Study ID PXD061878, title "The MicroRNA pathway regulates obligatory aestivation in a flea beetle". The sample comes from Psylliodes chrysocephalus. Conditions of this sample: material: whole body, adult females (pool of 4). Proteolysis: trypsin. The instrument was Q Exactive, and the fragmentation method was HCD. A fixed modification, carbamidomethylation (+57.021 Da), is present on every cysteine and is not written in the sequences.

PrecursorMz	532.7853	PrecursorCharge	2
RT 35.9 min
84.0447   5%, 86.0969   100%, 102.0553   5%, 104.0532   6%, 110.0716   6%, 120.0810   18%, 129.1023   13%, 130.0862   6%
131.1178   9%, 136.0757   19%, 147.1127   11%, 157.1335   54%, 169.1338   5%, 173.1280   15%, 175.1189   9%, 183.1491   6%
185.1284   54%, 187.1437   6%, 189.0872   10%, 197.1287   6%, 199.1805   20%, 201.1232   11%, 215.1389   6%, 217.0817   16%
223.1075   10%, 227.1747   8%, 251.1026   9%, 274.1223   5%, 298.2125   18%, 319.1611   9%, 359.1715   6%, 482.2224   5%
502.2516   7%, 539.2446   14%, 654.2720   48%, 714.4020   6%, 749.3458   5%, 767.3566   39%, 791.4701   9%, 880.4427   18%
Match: ALILN[Deamidated]GYGDK, 0.99
Mods: deamidation on N5
Formula: C48H77N11O16
Theoretical neutral mass: 1063.5550 Da
Precursor mass error: +1.0 ppm
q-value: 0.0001
From protein: 3-hydroxyisobutyrate dehydrogenase (PSYICH_LOCUS6988, A0A9P0GDR8)
Location: 289-298
Precursor neutral mass: 1063.556 Da
Order not fixed by the main ion series: A1-L2, G8-D9
Peak labels:
84.0447   5% none, 86.0969   100% immonium L/I, 102.0553   5% none, 104.0532   6% none, 110.0716   6% none, 120.0810   18% none, 129.1023   13% y1-H2O, 130.0862   6% y1-NH3
131.1178   9% none, 136.0757   19% immonium Y, 147.1127   11% y1, 157.1335   54% a2, 169.1338   5% none, 173.1280   15% none, 175.1189   9% none, 183.1491   6% none
185.1284   54% b2, 187.1437   6% none, 189.0872   10% none, 197.1287   6% none, 199.1805   20% internal LI-CO, 201.1232   11% none, 215.1389   6% none, 217.0817   16% none
223.1075   10% none, 227.1747   8% internal LI, 251.1026   9% none, 274.1223   5% none, 298.2125   18% b3, 319.1611   9% y3, 359.1715   6% none, 482.2224   5% y4
502.2516   7% none, 539.2446   14% y5, 654.2720   48% y6, 714.4020   6% none, 749.3458   5% y7-H2O, 767.3566   39% y7, 791.4701   9% none, 880.4427   18% y8